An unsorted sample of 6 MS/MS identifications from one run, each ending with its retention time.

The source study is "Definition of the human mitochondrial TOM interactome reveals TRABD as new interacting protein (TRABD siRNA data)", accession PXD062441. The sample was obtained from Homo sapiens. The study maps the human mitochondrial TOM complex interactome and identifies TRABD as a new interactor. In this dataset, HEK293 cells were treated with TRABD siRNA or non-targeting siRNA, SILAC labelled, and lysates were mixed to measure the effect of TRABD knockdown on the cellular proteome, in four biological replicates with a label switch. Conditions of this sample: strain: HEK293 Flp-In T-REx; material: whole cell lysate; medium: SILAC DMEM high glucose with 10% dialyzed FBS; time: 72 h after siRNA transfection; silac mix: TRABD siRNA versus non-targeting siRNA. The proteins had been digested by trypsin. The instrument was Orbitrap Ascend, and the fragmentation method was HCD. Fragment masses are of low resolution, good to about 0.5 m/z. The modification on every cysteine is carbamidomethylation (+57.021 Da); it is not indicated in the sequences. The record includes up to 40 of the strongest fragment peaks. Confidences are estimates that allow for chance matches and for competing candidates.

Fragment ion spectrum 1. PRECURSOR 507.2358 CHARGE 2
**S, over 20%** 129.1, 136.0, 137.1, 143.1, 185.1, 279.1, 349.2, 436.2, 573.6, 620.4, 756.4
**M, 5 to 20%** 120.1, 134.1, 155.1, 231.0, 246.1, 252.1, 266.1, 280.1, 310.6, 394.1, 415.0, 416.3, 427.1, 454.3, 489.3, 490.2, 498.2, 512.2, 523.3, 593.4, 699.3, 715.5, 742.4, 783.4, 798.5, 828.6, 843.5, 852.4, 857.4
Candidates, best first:
1. DDYPSSPPK[+8.0142] (99%)
Matched peaks:
* 155.1 = y_1
* 252.1 = y_2
* 349.2 = y_3
* 436.2 = y_4
* 523.3 = y_5
* 620.4 = y_6
* 310.6 = y_6(2+)
* 783.4 = y_7
* 231.0 = b_2
* 394.1 = b_3
* 498.2 = parent-18(2+)
* 136.0 = immonium Y
Elution time: 20.2 minutes

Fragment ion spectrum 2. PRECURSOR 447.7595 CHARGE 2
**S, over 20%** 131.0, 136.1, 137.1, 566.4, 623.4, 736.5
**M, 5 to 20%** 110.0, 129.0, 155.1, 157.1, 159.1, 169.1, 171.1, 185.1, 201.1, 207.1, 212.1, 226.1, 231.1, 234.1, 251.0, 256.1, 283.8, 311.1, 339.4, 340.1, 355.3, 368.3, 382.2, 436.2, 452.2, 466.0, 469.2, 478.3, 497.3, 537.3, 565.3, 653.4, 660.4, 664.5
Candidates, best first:
1. SALGPNVTK[+8.0142] (99%)
Matched peaks:
* 155.1 = y_1
* 256.1 = y_2
* 355.3 = y_3
* 469.2 = y_4
* 566.4 = y_5
* 283.8 = y_5(2+)
* 623.4 = y_6
* 736.5 = y_7
* 159.1 = b_2
* 311.1 = b_4-18
* 131.0 = a_2
Elution time: 21.6 minutes

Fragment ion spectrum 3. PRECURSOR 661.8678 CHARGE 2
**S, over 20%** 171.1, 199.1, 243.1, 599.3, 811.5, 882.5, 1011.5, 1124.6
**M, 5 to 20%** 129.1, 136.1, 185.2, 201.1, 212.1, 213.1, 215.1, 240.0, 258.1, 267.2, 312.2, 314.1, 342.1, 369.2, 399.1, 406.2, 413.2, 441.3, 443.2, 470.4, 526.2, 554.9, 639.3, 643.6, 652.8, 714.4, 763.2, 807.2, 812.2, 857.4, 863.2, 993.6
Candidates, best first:
1. VVLEAPDETTLK[+8.0142] (99%)
Matched peaks:
* 369.2 = y_3
* 470.4 = y_4
* 599.3 = y_5
* 714.4 = y_6
* 811.5 = y_7
* 406.2 = y_7(2+)
* 882.5 = y_8
* 1011.5 = y_9
* 1124.6 = y_10
* 199.1 = b_2
* 312.2 = b_3
* 441.3 = b_4
* 993.6 = y_9-18
* 171.1 = a_2
* 413.2 = a_4
* 652.8 = parent-18(2+)
Elution time: 43.9 minutes

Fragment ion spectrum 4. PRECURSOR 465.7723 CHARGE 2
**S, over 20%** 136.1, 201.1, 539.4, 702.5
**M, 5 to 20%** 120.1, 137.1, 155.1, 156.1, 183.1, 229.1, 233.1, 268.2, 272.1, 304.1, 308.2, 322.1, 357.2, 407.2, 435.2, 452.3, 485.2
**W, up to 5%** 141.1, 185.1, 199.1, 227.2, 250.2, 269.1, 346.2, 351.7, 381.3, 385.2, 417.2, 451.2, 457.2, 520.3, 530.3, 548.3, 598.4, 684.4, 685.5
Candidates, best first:
1. DLYSALIK[+8.0142] (99%)
Matched peaks:
* 155.1 = y_1
* 268.2 = y_2
* 381.3 = y_3
* 452.3 = y_4
* 539.4 = y_5
* 702.5 = y_6
* 351.7 = y_6(2+)
* 229.1 = b_2
* 250.2 = y_2-18
* 684.4 = y_6-18
* 201.1 = a_2
* 451.2 = a_4
* 136.1 = immonium Y
Elution time: 53.4 minutes

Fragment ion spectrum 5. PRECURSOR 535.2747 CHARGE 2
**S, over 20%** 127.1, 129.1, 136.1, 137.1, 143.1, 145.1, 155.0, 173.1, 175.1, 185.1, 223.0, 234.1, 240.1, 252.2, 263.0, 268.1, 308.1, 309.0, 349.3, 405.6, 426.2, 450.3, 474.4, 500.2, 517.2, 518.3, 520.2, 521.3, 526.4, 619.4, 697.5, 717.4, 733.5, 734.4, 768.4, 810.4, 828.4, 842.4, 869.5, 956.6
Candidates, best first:
1. LSTASCPTPK[+8.0142] (99%)
Matched peaks:
* 155.0 = y_1
* 252.2 = y_2
* 450.3 = y_4
* 697.5 = y_6
* 349.3 = y_6(2+)
* 768.4 = y_7
* 869.5 = y_8
* 956.6 = y_9
* 717.4 = b_7
* 173.1 = a_2
* 526.4 = parent-18(2+)
Elution time: 19.1 minutes

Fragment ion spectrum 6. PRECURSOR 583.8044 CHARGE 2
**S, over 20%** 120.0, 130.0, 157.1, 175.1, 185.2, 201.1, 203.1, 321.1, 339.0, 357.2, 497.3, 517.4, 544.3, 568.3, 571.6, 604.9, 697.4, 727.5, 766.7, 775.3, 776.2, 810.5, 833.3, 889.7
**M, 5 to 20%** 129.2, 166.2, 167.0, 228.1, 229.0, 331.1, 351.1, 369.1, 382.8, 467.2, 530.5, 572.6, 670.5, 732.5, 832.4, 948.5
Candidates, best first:
1. VEQIEAGTPGR[+10.0083] (99%)
Matched peaks:
* 185.2 = y_1
* 497.3 = y_5
* 568.3 = y_6
* 697.4 = y_7
* 810.5 = y_8
* 229.0 = b_2
* 357.2 = b_3
* 670.5 = b_6
* 727.5 = b_7
* 321.1 = y_3-18
* 201.1 = a_2
Elution time: 23.4 minutes